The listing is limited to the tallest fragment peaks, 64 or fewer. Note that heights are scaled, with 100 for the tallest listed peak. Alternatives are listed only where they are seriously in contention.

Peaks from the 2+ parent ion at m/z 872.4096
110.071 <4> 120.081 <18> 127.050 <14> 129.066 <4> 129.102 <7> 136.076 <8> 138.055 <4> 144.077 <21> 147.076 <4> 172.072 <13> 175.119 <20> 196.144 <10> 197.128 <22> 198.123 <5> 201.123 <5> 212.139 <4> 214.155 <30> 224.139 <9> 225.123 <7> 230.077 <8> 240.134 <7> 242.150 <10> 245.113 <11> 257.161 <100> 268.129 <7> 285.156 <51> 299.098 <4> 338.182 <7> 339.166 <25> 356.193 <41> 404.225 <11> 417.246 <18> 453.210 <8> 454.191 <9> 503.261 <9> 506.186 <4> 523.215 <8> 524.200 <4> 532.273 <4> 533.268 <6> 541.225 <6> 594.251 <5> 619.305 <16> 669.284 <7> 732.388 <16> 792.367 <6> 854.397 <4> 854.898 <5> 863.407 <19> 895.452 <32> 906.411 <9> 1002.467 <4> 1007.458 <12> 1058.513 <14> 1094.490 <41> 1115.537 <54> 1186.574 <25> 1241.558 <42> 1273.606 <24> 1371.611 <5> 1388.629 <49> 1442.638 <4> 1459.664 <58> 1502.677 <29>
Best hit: [Carbamidomethyl]-NIAFFSTNC[Carbamidomethyl]VEGTAR
Confidence: favoured
Neutral mass: 1742.805 Da
Interpreted peaks:
110.071 <4>(unassigned) 120.081 <18>(F immonium) 127.050 <14>(unassigned) 129.066 <4>(unassigned) 129.102 <7>(unassigned) 136.076 <8>(unassigned) 138.055 <4>(unassigned) 144.077 <21>(a1) 147.076 <4>(unassigned) 172.072 <13>(b1) 175.119 <20>(y1) 196.144 <10>(unassigned) 197.128 <22>(unassigned) 198.123 <5>(unassigned) 201.123 <5>(unassigned) 212.139 <4>(unassigned) 214.155 <30>(unassigned) 224.139 <9>(unassigned) 225.123 <7>(unassigned) 230.077 <8>(unassigned) 240.134 <7>(unassigned) 242.150 <10>(unassigned) 245.113 <11>(unassigned) 257.161 <100>(a2) 268.129 <7>(b2-NH3) 285.156 <51>(b2) 299.098 <4>(unassigned) 338.182 <7>(b3-H2O) 339.166 <25>(b3-NH3) 356.193 <41>(b3) 404.225 <11>(y4) 417.246 <18>(unassigned) 453.210 <8>(int AFFS) 454.191 <9>(unassigned) 503.261 <9>(b4) 506.186 <4>(unassigned) 523.215 <8>(unassigned) 524.200 <4>(unassigned) 532.273 <4>(unassigned) 533.268 <6>(y5) 541.225 <6>(unassigned) 594.251 <5>(unassigned) 619.305 <16>(unassigned) 669.284 <7>(unassigned) 732.388 <16>(unassigned) 792.367 <6>(y7) 854.397 <4>(unassigned) 854.898 <5>(unassigned) 863.407 <19>(precursor-H2O++) 895.452 <32>(unassigned) 906.411 <9>(y8) 1002.467 <4>(unassigned) 1007.458 <12>(y9) 1058.513 <14>(unassigned) 1094.490 <41>(y10) 1115.537 <54>(unassigned) 1186.574 <25>(unassigned) 1241.558 <42>(y11) 1273.606 <24>(unassigned) 1371.611 <5>(y12-NH3) 1388.629 <49>(y12) 1442.638 <4>(y13-NH3) 1459.664 <58>(y13) 1502.677 <29>(unassigned)

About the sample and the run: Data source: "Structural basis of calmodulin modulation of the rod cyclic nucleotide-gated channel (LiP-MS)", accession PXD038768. The sample was sourced from Bos taurus. Limited proteolysis coupled to mass spectrometry (LiP-MS) was used to map structural changes in the rod cyclic nucleotide-gated channel when it binds calmodulin, directly in native bovine rod outer segment membranes. Membrane suspensions were incubated with increasing amounts of calmodulin (0-3 ug) and briefly digested with proteinase K (LiP), or mock-treated with water as trypsin-only controls, in quadruplicates. Sample details: material: rod outer segment membranes. For digestion, trypsin was used. The instrument in this experiment was Orbitrap Exploris 480; ions were fragmented by HCD.